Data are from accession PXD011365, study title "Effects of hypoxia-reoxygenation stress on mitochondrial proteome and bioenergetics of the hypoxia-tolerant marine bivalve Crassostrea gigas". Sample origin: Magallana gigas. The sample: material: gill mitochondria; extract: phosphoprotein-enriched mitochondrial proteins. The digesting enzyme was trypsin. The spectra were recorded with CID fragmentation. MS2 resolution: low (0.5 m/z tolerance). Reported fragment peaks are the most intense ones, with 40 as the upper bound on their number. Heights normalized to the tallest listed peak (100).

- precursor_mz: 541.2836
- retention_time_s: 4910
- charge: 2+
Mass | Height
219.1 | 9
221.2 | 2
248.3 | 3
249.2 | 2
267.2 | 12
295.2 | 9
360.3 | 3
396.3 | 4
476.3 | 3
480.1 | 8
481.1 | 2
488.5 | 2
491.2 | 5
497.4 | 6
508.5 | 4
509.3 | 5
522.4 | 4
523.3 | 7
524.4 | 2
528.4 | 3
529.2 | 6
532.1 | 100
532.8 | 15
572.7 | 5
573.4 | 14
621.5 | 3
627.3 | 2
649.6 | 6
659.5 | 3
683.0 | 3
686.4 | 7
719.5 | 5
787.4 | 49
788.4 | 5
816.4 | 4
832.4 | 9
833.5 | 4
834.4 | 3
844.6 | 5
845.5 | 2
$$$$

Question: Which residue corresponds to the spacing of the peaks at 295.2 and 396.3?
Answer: Difference 101.1, in line with threonine (T) (residue mass 101.0).

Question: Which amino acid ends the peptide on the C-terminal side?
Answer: Lysine (K)

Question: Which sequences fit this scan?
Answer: YMTLPLDTK, probability 99%

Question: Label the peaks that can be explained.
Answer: 532.1 (p-H2O²⁺); 787.4 (y7); 573.4 (y5); 267.2 (a2); 295.2 (b2); 686.4 (y6); 719.5 (b6); 491.2 (b4-H2O); 509.3 (b4); 788.4 (y7 iso1); 396.3 (b3); 816.4 (b7-H2O); 248.3 (y2); 476.3 (y4)

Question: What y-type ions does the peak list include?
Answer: y2, y4, y5, y6 and y7.

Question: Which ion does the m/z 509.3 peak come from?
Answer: It is b4 at m/z 509.3: the first 4 residues (YMTL), charge 1+.